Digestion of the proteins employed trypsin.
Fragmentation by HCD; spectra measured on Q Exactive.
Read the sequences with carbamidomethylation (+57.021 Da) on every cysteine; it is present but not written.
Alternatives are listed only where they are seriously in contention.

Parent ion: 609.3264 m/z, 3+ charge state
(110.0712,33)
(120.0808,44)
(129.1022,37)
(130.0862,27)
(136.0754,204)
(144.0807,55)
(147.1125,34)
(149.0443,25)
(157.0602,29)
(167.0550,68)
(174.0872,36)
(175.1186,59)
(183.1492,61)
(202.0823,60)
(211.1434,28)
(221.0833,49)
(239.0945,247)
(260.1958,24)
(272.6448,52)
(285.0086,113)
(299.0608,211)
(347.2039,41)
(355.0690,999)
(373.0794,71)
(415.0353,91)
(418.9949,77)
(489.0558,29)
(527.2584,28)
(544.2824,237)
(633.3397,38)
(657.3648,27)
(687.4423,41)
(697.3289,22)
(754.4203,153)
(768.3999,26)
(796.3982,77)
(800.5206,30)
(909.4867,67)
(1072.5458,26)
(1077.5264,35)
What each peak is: 175.12: y1 +R | 544.28: y5 | 272.64: y5++ | 657.36: y6 +L | 754.42: y7 +P | 697.33: b6 | 796.40: b7 +V | 909.49: b8 +I | 1072.55: b9 +Y | 527.26: y5-NH3 | 768.40: a7 | 110.07: imm H | 136.08: imm Y
Peptide: YPLHDAVIYPLPSGQR (highly likely)
Modified residues: none | Monoisotopic mass: 1824.9523 Da | Neutral mass: 1824.957 Da | Residues whose order the peaks leave open: Y1-A6, P12-Q15